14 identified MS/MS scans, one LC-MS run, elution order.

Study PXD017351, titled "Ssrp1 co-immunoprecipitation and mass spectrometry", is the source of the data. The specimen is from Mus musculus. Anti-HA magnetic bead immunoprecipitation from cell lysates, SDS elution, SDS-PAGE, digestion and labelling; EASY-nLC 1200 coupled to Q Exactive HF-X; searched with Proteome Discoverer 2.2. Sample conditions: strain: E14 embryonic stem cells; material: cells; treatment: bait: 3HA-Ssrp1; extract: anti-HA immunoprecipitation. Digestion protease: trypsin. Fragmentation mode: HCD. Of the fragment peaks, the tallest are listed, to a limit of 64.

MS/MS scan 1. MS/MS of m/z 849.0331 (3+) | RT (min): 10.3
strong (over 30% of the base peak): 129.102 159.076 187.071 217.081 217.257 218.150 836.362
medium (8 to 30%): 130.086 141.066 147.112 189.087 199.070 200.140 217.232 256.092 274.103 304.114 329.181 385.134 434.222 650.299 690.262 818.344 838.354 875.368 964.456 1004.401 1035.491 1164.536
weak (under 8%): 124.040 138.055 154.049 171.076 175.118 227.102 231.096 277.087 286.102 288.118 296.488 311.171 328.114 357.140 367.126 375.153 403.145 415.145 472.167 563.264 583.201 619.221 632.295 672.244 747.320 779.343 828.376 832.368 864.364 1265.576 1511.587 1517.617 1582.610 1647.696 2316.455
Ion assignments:
- y1, 147.11
- y2, 218.15
- y4, 434.22
- y5, 563.26
- y6, 650.30
- y7, 779.34
- y8, 836.36
- y9, 964.46
- y10, 1035.49
- y11, 1164.54
- y12, 1265.58
- y16++, 864.36
- b2, 187.07
- b3, 274.10
- b4, 403.15
- b6, 619.22
- b7, 690.26
- b8, 818.34
- b9, 875.37
- b10, 1004.40
- y1-H2O, 129.10
- y1-NH3, 130.09
- y2-H2O, 200.14
- y3-H2O, 329.18
- y6-H2O, 632.30
- y16-CH4SO++, 832.37
- b3-H2O, 256.09
- b4-H2O, 385.13
- b5-H2O, 472.17
- b7-H2O, 672.24
- b15-CH4SO, 1517.62
- a2, 159.08
- a4, 375.15
- internal-ES-CO, 189.09
- internal-ES-H2O, 199.07
- internal-ES, 217.08
- internal-ET, 231.10
- internal-EM(+15.99), 277.09
- internal-SES-H2O, 286.10
- internal-SEA, 288.12
- internal-SES, 304.11
Assignment: GESESEAKGEM(+15.99)ETEAKGESESEAK
Certainty: almost certain, 99%
Molecular formula: C99H161N27O49S; Monoisotopic mass: 2544.0657 Da; Cleavages seen: 19 of 23; Source protein: Germ cell nuclear acidic protein (Gcna, A0A1D9BZF0); Residues whose order the peaks leave open: G1-E2, S5-E6, M11-E12, S21-E22

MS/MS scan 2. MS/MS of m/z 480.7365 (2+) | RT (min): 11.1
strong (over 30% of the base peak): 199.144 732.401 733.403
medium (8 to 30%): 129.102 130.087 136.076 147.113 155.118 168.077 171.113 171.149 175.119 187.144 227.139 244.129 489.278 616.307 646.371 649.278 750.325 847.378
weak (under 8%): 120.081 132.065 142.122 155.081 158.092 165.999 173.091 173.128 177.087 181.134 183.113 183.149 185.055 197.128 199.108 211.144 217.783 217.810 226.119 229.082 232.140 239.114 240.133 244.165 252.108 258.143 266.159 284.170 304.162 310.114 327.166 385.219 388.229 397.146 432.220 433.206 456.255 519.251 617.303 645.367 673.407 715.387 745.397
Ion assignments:
- y1, 175.12
- y2, 304.16
- y3, 433.21
- y5, 649.28
- y6, 750.33
- y7, 847.38
- b2, 211.14
- y1-NH3, 158.09
- a2, 183.15
Assignment: LPTSEEER
Certainty: almost certain, 99%
Molecular formula: C39H65N11O17; Monoisotopic mass: 959.4560 Da; Cleavages seen: 6 of 7; Residues whose order the peaks leave open: S4-E5

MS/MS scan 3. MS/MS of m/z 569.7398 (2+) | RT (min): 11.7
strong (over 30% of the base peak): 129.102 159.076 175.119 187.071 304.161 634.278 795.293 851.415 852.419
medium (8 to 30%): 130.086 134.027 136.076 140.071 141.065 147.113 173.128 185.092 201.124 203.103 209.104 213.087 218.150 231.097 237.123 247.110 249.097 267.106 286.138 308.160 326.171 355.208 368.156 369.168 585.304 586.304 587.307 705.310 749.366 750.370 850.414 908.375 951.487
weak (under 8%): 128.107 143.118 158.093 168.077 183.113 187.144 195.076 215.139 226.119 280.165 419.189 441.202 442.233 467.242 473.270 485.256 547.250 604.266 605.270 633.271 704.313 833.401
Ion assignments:
- y1, 175.12
- y2, 304.16
- y3, 419.19
- y4, 547.25
- y5, 634.28
- y6, 795.29
- y7, 908.38
- b2, 231.10
- y1-NH3, 158.09
- b2-H2O, 213.09
- b3-H2O, 326.17
- a2, 203.10
Assignment: ETIC[+58.0055]SQDER
Certainty: highly likely, 90%
Source protein: Coronin-1C (Coro1c, Q9WUM4)

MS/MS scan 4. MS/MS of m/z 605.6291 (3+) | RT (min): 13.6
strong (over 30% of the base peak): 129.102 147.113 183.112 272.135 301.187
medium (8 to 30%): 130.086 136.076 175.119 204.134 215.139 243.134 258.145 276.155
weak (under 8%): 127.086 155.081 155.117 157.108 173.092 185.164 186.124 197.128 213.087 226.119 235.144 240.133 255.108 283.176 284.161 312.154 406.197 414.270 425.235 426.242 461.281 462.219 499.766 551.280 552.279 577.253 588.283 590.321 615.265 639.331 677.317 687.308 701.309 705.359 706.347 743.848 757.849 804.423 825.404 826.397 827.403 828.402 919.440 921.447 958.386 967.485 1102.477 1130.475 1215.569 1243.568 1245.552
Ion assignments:
- y1, 147.11
- y2, 204.13
- y3, 301.19
- y4, 414.27
- b2, 272.14
- b10++, 615.27
- b12++, 701.31
- b13++, 757.85
- y1-H2O, 129.10
- y1-NH3, 130.09
- y2-H2O, 186.12
- y3-H2O, 283.18
- y3-NH3, 284.16
- b2-NH3, 255.11
- internal-PG-CO, 127.09
- internal-PG, 155.08
- internal-TA, 173.09
- internal-DP, 213.09
Assignment: RDPPRETC[+58.0055]TDTALPGK
Certainty: highly likely, 90%
Source protein: Lamina-associated polypeptide 2, isoforms alpha/zeta (Tmpo, Q61033)

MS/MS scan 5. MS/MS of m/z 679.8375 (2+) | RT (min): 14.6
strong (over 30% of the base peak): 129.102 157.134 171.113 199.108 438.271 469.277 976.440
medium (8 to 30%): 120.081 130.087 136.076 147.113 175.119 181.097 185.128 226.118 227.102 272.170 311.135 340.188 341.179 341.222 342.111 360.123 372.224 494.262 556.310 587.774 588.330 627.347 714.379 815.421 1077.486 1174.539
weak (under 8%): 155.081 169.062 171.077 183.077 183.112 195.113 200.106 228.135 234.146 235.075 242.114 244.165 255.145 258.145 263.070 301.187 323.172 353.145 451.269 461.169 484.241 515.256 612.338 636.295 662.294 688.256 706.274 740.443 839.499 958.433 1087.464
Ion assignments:
- y1, 147.11
- y3, 372.22
- y4, 469.28
- y5, 556.31
- y6, 627.35
- y7, 714.38
- y8, 815.42
- y9, 976.44
- y10, 1077.49
- y11, 1174.54
- y11++, 587.77
- b2, 185.13
- y1-H2O, 129.10
- y1-NH3, 130.09
- y2-NH3, 258.15
- y4-H2O, 451.27
- y9-H2O, 958.43
- a2, 157.13
- internal-PT-CO, 171.11
- internal-PT-H2O, 181.10
- internal-PP, 195.11
- internal-PT, 199.11
- internal-PQ, 226.12
- internal-TC[+58.0055]-CO, 235.08
- internal-TC[+58.0055], 263.07
- internal-PPQ, 323.17
- internal-PTC[+58.0055]-H2O, 342.11
- internal-PTC[+58.0055], 360.12
- internal-PTC[+58.0055]T, 461.17
Assignment: ALPTC[+58.0055]TSASPPQK
Certainty: highly likely, 90%

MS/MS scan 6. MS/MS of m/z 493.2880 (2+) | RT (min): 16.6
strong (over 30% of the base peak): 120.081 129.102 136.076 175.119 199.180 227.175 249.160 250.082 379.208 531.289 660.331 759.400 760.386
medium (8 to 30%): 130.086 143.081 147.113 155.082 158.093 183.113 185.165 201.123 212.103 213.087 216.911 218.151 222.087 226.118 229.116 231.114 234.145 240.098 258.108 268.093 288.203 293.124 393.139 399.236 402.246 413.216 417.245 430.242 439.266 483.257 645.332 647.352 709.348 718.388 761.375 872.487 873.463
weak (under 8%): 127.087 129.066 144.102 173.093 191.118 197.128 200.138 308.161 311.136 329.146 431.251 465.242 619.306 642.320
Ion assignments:
- y1, 175.12
- y4, 430.24
- y5, 531.29
- y6, 660.33
- y7, 759.40
- y8, 872.49
- b2, 227.18
- y1-NH3, 158.09
- y4-NH3, 413.22
- y6-H2O, 642.32
- a2, 199.18
Assignment: ILVETPSAR
Certainty: almost certain, 98%
Molecular formula: C43H76N12O14; Monoisotopic mass: 984.5604 Da; Cleavages seen: 6 of 8; Source protein: Serine/threonine-protein kinase Chk1 (Chek1, O35280); Residues whose order the peaks leave open: P6-A8

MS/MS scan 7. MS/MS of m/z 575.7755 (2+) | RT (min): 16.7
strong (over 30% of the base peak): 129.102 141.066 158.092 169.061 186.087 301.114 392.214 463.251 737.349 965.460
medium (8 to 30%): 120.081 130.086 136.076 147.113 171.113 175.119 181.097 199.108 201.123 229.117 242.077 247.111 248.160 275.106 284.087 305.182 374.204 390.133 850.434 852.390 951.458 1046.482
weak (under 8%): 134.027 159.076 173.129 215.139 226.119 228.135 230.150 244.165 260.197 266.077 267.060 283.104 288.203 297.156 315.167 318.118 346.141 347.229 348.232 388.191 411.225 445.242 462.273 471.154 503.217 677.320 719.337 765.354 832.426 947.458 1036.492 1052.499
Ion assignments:
- y1, 147.11
- y2, 248.16
- y3, 305.18
- y4, 392.21
- y5, 463.25
- y7, 737.35
- y8, 850.43
- y9, 965.46
- y10, 1036.49
- b2, 186.09
- b3, 301.11
- y1-H2O, 129.10
- y1-NH3, 130.09
- y2-H2O, 230.15
- y4-H2O, 374.20
- y5-H2O, 445.24
- y7-H2O, 719.34
- y8-H2O, 832.43
- y9-H2O, 947.46
- b2-NH3, 169.06
- b3-H2O, 283.10
- b3-NH3, 284.09
- a2, 158.09
- internal-AS-H2O, 141.07
- internal-AS, 159.08
- internal-DL-CO, 201.12
- internal-DL, 229.12
- internal-LC[+58.0055]-CO, 247.11
- internal-LC[+58.0055], 275.11
- internal-C[+58.0055]IA, 346.14
- internal-LC[+58.0055]I, 388.19
- internal-DLC[+58.0055], 390.13
- internal-DLC[+58.0055]I, 503.22
Assignment: NADLC[+58.0055]IASGTK
Certainty: highly likely, 90%
Source protein: Recombining binding protein suppressor of hairless (Rbpj, P31266)

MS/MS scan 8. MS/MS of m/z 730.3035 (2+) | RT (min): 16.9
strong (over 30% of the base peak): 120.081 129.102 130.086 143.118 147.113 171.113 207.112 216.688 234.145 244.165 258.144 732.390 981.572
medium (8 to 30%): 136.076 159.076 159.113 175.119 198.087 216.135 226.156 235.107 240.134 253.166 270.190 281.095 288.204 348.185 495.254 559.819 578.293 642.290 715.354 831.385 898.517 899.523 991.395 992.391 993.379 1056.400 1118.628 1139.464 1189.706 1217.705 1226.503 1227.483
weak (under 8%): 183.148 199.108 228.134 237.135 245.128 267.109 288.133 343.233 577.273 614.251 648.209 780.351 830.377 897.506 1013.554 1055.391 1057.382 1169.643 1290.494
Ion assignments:
- y1, 147.11
- y2, 234.15
- y3, 348.19
- y4, 495.25
- y5, 642.29
- y8, 1055.39
- b2, 171.11
- b3, 258.14
- y1-H2O, 129.10
- y1-NH3, 130.09
- y2-H2O, 216.14
- y5-CH4SO, 578.29
- y6-CH4SO, 715.35
- y7-CH4SO, 830.38
- y8-CH4SO, 991.40
- b3-H2O, 240.13
- a2, 143.12
- Imm-F, 120.08
Assignment: VASFC[+58.0055]DHM[+15.9949]FNSK
Certainty: highly likely, 90%

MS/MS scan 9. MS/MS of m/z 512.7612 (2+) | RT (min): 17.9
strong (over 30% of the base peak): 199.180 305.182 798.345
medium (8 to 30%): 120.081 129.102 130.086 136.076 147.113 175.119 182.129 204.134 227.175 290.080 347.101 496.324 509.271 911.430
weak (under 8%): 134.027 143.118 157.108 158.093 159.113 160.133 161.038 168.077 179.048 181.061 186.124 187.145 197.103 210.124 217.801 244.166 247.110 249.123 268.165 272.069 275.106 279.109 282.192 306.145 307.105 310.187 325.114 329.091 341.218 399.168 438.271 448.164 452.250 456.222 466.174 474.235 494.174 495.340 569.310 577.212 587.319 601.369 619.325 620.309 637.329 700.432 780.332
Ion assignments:
- y1, 147.11
- y2, 204.13
- y3, 305.18
- y4, 452.25
- y5, 509.27
- y6, 637.33
- y7, 798.35
- y8, 911.43
- y8++, 456.22
- b2, 227.18
- y1-H2O, 129.10
- y1-NH3, 130.09
- y2-H2O, 186.12
- y6-H2O, 619.33
- y6-NH3, 620.31
- y7-H2O, 780.33
- a2, 199.18
- internal-IC[+58.0055]-CO, 247.11
- internal-FT, 249.12
- internal-IC[+58.0055], 275.11
- internal-C[+58.0055]Q, 290.08
- internal-GFT, 306.15
- internal-C[+58.0055]QG, 347.10
- internal-C[+58.0055]QGF, 494.17
- Imm-F, 120.08
Assignment: IIC[+58.0055]QGFTGK
Certainty: highly likely, 90%
Source protein: Succinate--CoA ligase [ADP/GDP-forming] subunit alpha, mitochondrial (Suclg1, Q9WUM5)

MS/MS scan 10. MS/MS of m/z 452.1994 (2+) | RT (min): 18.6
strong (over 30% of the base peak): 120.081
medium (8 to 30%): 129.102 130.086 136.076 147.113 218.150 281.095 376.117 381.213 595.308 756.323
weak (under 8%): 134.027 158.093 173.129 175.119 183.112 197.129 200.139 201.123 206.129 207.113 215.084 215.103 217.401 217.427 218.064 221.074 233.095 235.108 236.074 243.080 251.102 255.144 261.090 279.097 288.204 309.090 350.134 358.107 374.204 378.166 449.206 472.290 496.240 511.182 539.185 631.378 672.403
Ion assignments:
- y1, 147.11
- y2, 218.15
- y3, 381.21
- y4, 496.24
- y5, 595.31
- y6, 756.32
- b2, 309.09
- y1-H2O, 129.10
- y1-NH3, 130.09
- y2-H2O, 200.14
- y2-NH3, 201.12
- a2, 281.10
- internal-YA-CO, 207.11
- internal-VD, 215.10
- internal-C[+58.0055]V-CO, 233.10
- internal-YA, 235.11
- internal-DY-CO, 251.10
- internal-C[+58.0055]V, 261.09
- internal-DY, 279.10
- internal-DYA, 350.13
- internal-C[+58.0055]VD, 376.12
- internal-VDY, 378.17
- internal-VDYA, 449.21
- Imm-F, 120.08
- Imm-Y, 136.08
Assignment: FC[+58.0055]VDYAK
Certainty: highly likely, 90%
Source protein: DNA ligase 3 (Lig3, P97386)

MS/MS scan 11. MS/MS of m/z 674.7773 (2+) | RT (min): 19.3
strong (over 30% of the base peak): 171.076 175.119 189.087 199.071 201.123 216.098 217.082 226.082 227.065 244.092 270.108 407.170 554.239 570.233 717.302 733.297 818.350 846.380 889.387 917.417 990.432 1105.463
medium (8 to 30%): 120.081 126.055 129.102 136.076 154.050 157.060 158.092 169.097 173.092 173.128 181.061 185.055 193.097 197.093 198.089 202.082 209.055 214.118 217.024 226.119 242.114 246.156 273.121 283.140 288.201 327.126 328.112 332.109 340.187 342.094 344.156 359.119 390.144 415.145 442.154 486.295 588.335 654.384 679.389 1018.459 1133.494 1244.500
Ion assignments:
- y1, 175.12
- y2, 246.16
- y3, 407.17
- y4, 554.24
- y5, 717.30
- y6, 818.35
- y7, 889.39
- y8, 990.43
- y9, 1105.46
- b2, 244.09
- b3, 359.12
- y1-NH3, 158.09
- y3-NH3, 390.14
- b2-H2O, 226.08
- b2-NH3, 227.07
- b3-NH3, 342.09
- b4-H2O, 442.15
- a2, 216.10
- internal-TA, 173.09
- internal-DT-CO, 189.09
- internal-DT-H2O, 199.07
- internal-DT, 217.08
- Imm-F, 120.08
- Imm-Y, 136.08
Assignment: NEDTATYFC[+58.0055]AR
Certainty: highly likely, 90%

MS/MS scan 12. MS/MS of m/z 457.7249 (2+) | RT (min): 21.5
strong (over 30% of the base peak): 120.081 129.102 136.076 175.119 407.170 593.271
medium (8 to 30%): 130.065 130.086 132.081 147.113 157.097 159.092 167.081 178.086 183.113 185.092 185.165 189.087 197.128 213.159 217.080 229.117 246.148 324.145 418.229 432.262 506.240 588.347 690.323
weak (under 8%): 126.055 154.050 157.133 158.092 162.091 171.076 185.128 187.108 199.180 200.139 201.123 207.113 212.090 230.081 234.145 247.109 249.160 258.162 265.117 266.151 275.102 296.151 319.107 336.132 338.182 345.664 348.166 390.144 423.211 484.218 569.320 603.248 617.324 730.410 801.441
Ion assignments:
- y1, 175.12
- y2, 336.13
- y3, 407.17
- y4, 506.24
- y5, 593.27
- y6, 690.32
- y6++, 345.66
- y1-NH3, 158.09
- y2-NH3, 319.11
- y3-NH3, 390.14
- b2-H2O, 207.11
- a2, 197.13
Assignment: [-17.0265]-QLPSVAC[+58.0055]R
Certainty: highly likely, 90%
Source protein: Lamina-associated polypeptide 2, isoforms alpha/zeta (Tmpo, Q61033)

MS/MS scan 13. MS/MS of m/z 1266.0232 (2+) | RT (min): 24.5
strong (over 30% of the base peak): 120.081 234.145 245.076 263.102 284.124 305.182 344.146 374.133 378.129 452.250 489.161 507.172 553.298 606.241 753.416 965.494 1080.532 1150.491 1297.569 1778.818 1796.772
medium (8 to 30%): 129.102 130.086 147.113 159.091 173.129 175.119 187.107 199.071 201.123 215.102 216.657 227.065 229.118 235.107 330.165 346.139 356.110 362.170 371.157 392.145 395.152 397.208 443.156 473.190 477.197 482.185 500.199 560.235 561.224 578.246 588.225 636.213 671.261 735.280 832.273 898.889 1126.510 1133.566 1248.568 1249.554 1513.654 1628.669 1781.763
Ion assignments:
- y1, 147.11
- y2, 234.15
- y3, 305.18
- y4, 452.25
- y5, 553.30
- y7, 753.42
- y9, 965.49
- y10, 1126.51
- y12, 1297.57
- y14, 1513.65
- y15, 1628.67
- y17, 1796.77
- y17++, 898.89
- b2, 245.08
- b3, 392.15
- b4, 507.17
- b5, 606.24
- b6, 735.28
- y1-H2O, 129.10
- y1-NH3, 130.09
- b2-H2O, 227.07
- b3-H2O, 374.13
- b4-H2O, 489.16
- b5-H2O, 588.23
- a5, 578.25
- internal-SL-CO, 173.13
- internal-DV-CO, 187.11
- internal-SL, 201.12
- internal-DV, 215.10
- internal-VE, 229.12
- internal-DF-CO, 235.11
- internal-DF, 263.10
- internal-PAD, 284.12
- internal-DVE, 344.15
- internal-FDV, 362.17
- internal-PADS, 371.16
- internal-DFD, 378.13
- internal-VEPA, 397.21
- internal-DFDV, 477.20
- internal-PADSE, 500.20
- Imm-F, 120.08
Assignment: EDFDVEPADSEGNC[+58.0055]PDSLTFASK
Certainty: highly likely, 90%
Source protein: Complement C1s-1 subcomponent (C1s1, Q8CG14)

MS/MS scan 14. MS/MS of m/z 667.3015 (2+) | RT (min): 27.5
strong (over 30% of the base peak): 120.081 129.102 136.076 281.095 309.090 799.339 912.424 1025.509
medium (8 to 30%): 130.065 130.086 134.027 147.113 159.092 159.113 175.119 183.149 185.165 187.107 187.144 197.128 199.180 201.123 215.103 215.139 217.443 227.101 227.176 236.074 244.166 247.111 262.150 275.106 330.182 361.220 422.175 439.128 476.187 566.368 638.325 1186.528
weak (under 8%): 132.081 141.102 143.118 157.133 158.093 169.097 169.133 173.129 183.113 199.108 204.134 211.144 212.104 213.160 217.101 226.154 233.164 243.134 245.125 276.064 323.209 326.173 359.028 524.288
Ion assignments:
- y1, 175.12
- y2, 262.15
- y3, 361.22
- y5, 638.33
- y6, 799.34
- y7, 912.42
- y8, 1025.51
- y9, 1186.53
- b2, 309.09
- b3, 422.18
- y1-NH3, 158.09
- y2-NH3, 245.13
- a2, 281.10
- internal-VS-CO, 159.11
- internal-VS-H2O, 169.10
- internal-VS, 187.11
- internal-LI-CO, 199.18
- internal-LI, 227.18
- internal-C[+58.0055]L-CO, 247.11
- internal-C[+58.0055]L, 275.11
- internal-C[+58.0055]N, 276.06
- internal-C[+58.0055]NY, 439.13
- Imm-F, 120.08
- Imm-Y, 136.08
Assignment: FC[+58.0055]LIC[+58.0055]NYVSR
Certainty: highly likely, 90%
Source protein: Replication factor C subunit 4 (Rfc4, Q99J62)